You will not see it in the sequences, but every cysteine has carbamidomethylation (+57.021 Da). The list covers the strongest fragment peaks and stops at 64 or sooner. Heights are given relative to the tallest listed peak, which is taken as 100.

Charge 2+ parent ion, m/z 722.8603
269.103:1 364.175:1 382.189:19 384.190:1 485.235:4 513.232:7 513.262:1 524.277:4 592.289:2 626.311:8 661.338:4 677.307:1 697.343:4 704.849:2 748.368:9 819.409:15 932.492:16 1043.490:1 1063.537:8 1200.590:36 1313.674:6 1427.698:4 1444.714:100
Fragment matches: [(524.277, "y4"), (661.338, "y5 +H"), (748.368, "y6 +S"), (819.409, "y7 +A"), (932.492, "y8 +L"), (1063.537, "y9 +M"), (1200.590, "y10 +H"), (1313.674, "y11 +L"), (382.189, "b3 +MLH"), (513.232, "b4 +M"), (626.311, "b5 +L"), (697.343, "b6 +A"), (592.289, "b10++"), (364.175, "b3-H2O"), (485.235, "a4"), (1444.714, "parent")]
Sequence: MLHMLASHYVSR
Confidence: near certain
Modifications: none | Calculated mass: 1443.7115 Da | Share of listed intensity explained: 95% | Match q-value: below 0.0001 | Species: Akkermansia muciniphila

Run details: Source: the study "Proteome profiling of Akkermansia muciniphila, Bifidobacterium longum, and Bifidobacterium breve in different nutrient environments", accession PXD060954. Sample: Akkermansia muciniphila ATCC BAA-835. Experimental condition: strain: ATCC BAA-835; treatment: monoculture; medium: BHI base medium; material: cell pellet; time: 24 h. Enzyme: trypsin. Mass spectrometer used: timsTOF Pro.